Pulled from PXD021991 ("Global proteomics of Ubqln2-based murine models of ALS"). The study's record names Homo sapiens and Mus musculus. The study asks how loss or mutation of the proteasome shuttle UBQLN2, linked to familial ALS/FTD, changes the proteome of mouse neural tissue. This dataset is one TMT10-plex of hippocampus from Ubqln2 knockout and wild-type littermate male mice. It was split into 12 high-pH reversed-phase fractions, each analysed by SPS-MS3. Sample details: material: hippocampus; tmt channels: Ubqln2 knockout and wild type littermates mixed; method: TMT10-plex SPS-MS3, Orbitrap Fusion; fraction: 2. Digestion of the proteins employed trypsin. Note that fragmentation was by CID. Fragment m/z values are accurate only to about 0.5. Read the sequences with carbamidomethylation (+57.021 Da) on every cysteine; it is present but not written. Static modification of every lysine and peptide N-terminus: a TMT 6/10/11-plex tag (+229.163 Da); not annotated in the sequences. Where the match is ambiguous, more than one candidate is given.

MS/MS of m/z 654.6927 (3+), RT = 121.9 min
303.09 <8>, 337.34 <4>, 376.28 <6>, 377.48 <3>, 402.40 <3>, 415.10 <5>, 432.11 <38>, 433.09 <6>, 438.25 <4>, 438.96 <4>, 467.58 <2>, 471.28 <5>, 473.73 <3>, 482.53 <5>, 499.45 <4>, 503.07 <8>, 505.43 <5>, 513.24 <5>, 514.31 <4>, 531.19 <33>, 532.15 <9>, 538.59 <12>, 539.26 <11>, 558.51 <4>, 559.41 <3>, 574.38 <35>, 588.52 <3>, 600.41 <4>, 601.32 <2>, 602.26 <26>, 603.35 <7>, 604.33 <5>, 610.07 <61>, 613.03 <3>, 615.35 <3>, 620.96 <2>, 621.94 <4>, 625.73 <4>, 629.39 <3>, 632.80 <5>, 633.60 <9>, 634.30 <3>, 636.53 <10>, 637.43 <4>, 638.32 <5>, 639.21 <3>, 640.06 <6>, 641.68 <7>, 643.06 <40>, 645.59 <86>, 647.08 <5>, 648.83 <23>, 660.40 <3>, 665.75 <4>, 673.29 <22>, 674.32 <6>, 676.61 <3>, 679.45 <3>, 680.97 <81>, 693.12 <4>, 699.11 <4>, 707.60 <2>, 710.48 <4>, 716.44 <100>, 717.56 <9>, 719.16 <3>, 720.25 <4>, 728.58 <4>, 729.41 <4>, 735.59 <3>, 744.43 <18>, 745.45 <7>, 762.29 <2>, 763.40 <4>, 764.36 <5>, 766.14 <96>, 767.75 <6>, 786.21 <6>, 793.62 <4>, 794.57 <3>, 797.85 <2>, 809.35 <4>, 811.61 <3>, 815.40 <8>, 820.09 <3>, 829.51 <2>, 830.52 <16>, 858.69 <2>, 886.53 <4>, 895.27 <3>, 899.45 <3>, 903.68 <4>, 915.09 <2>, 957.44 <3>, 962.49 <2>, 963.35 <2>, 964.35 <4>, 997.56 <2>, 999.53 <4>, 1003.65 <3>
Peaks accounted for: 303.09: y2 +QR, 432.11: y3 +E, 531.19: y4 +V, 602.26: y5 +A, 673.29: y6 +A, 744.43: y7 +A, 815.40: y8 +A, 957.44: y10 +AA, 538.59: b10²⁺, 574.38: b11²⁺ +A, 610.07: b12²⁺ +A, 645.59: b13²⁺ +A, 680.97: b14²⁺ +A, 716.44: b15²⁺ +A, 766.14: b16²⁺ +V, 830.52: b17²⁺ +E, 636.53: b13-H2O²⁺, 648.83: p-H2O³⁺, 433.09: y3+i, 532.15: y4+i, 603.35: y5+i, 674.32: y6+i, 745.45: y7+i
Best candidate: YGLSAAAAAAAAAAAVEQR
Probability: 99%
Monoisotopic mass: 1961.0533 Da; Precursor error: +1.5 ppm; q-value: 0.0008; Measured neutral mass: 1961.056 Da; Order taken from the database: Y1-A9, Q18-R19